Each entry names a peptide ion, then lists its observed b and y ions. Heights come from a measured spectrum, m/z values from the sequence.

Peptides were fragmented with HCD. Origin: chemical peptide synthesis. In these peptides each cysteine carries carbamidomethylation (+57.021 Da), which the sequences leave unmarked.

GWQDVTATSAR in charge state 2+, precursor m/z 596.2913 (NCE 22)
175.119[0.020] <y1>
244.108[0.500] <b2>
246.156[0.030] <y2>
333.188[0.120] <y3>
372.167[0.200] <b3>
434.236[0.220] <y4>
474.741[0.540] <y9²⁺>
487.194[0.190] <b4>
505.273[0.320] <y5>
567.781[0.040] <y10²⁺>
586.262[0.280] <b5>
606.321[1.000] <y6>
687.310[0.080] <b6>
705.389[0.260] <y7>
758.347[0.040] <b7>
820.416[0.810] <y8>
859.394[0.030] <b8>
948.474[0.490] <y9>

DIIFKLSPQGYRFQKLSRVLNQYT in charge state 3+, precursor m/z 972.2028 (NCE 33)
120.066[0.020] <y1>
229.118[0.670] <b2>
283.129[0.020] <y2>
342.202[0.460] <b3>
489.271[0.050] <b4>
617.366[0.030] <b5>
730.450[0.110] <b6>
826.965[0.020] <y13²⁺>
908.497[0.020] <y14²⁺>
937.008[0.050] <y15²⁺>
980.516[0.030] <y8>
1001.037[0.030] <y16²⁺>
1049.563[0.590] <y17²⁺>
1093.079[0.770] <y18²⁺>
1093.600[0.700] <y9>
1099.615[0.020] <b10>
1149.621[1.000] <y19²⁺>
1213.669[0.460] <y20²⁺>
1221.695[0.020] <y10>
1287.203[0.460] <y21²⁺>
1343.745[0.080] <y22²⁺>

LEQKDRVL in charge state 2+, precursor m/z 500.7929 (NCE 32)
132.102[0.050] <y1>
243.134[0.380] <b2>
315.700[0.030] <y5²⁺>
379.730[0.210] <y6²⁺>
385.711[0.140] <b6²⁺>
387.271[0.160] <y3>
435.246[0.780] <b7²⁺>
444.251[0.320] <y7²⁺>
502.298[0.410] <y4>
614.314[0.040] <b5>
630.393[0.640] <y5>
758.452[1.000] <y6>
770.416[0.050] <b6>
869.484[0.050] <b7>
887.495[0.320] <y7>

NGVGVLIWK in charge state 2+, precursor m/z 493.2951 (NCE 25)
147.113[0.040] <y1>
172.072[0.290] <b2>
271.140[0.400] <b3>
328.162[0.020] <b4>
333.192[0.160] <y2>
407.763[0.020] <y7²⁺>
446.276[0.070] <y3>
559.360[0.150] <y4>
658.429[0.050] <y5>
715.450[1.000] <y6>
814.519[0.120] <y7>
871.540[0.070] <y8>